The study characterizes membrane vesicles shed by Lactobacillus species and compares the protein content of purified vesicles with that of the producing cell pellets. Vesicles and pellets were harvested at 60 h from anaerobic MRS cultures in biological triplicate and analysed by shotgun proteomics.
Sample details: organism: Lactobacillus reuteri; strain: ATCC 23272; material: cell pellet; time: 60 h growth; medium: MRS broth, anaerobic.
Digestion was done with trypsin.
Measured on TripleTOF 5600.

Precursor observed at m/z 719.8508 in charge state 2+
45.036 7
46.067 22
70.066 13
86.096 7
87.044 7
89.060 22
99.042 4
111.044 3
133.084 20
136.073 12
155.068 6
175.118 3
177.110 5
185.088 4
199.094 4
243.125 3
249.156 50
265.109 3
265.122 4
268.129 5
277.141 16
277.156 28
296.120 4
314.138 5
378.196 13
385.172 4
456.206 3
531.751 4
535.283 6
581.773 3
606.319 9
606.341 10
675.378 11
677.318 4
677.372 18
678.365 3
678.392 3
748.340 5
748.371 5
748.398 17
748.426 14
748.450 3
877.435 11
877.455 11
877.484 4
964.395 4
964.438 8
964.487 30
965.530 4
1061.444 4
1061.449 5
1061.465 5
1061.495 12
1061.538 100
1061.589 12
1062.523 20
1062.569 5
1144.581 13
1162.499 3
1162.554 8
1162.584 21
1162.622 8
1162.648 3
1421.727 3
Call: LYTPSEAAANFVR (confidence 99%)
PTMs: none
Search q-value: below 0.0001
Protein: Glucose-6-phosphate 1-dehydrogenase (zwf, A5VMD0)
Protein positions: 276-288
Protein's organism: Limosilactobacillus reuteri
Neutral mass: 1437.687 Da
Residues whose order the peaks leave open: L1-Y2, A9-V12
Peak identities: imm(P) at 70.07 | imm(L/I) at 86.10 | imm(Y) at 136.07 | y1 at 175.12 | int. PS at 185.09 | a2 at 249.16 | int. YT at 265.12 | b2 at 277.16 | int. PSE-H2O at 296.12 | int. PSE at 314.14 | b3 at 378.20 | int. PSEA at 385.17 | int. PSEAA at 456.21 | y5 at 606.34 | y6 at 677.37 | y6 13C at 678.37 | y7 at 748.40 | y8 at 877.46 | y9 at 964.49 | y10 at 1061.54 | y11-H2O at 1144.58 | y11 at 1162.58